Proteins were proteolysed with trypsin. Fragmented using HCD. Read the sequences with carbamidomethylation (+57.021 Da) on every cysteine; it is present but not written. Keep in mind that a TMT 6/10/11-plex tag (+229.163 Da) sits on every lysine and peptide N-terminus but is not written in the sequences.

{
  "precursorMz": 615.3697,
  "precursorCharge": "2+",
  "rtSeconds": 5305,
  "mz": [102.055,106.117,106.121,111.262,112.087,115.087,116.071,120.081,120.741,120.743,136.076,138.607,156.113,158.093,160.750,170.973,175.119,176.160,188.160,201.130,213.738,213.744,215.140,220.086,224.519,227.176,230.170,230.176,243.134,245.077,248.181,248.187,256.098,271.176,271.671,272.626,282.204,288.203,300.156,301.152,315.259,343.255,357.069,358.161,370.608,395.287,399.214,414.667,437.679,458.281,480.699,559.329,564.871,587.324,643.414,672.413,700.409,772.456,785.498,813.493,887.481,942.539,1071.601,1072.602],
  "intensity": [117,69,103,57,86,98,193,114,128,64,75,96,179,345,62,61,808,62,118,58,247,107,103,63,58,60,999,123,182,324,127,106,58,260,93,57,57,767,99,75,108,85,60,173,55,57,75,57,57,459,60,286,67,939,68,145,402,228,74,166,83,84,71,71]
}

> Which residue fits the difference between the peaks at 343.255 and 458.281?
For a gap of 115.026, the match is aspartate (D), with residue mass 115.027.

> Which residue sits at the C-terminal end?
R, that is, arginine.

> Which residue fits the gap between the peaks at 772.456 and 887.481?
The gap is 115.025, which matches aspartate (D), residue mass 115.027.

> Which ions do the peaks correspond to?
y1 = 175.119, y2 = 288.203, y5 = 643.414, y6 = 772.456, y7 = 887.481, b1 = 343.255, b2 = 458.281, b3 = 587.324, b4 = 700.409, b5 = 813.493, b6 = 942.539, y1-NH3 = 158.093, y2-NH3 = 271.176, a1 = 315.259, a3 = 559.329, a4 = 672.413, a5 = 785.498, int(EI-CO) = 215.140, int(IL) = 227.176, int(EI) = 243.134, int(DE) = 245.077, int(DEI) = 358.161, imm E = 102.055, imm R-NH3 = 112.087, whole tag = 230.170

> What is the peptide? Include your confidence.
IDEILELR
Confidence in the match: 0.99